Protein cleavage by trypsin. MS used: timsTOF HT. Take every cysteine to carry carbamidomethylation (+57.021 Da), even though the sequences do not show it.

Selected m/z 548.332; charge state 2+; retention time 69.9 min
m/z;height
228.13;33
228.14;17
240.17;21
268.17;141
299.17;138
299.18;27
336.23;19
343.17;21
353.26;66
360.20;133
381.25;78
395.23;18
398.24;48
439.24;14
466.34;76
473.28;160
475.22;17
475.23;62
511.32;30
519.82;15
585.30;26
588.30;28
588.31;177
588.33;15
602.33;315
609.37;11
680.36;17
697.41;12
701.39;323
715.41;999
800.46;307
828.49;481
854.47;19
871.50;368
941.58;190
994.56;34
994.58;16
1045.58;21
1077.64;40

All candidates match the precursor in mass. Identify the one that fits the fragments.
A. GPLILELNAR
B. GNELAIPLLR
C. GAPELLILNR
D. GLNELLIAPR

GPLILELNAR, option A. Matched b and y fragment ions: 9 for A, 1 for B, 1 for C and 1 for D.

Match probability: 99%
Peak identities:
360.20 → y3
473.28 → y4
602.33 → y5
715.41 → y6
828.49 → y7
941.58 → y8
519.82 → y9++
268.17 → b3
381.25 → b4
585.30 → y5-NH3
697.41 → y6-H2O
240.17 → a3
353.26 → a4
228.13 → LN internal
299.17 → LNA internal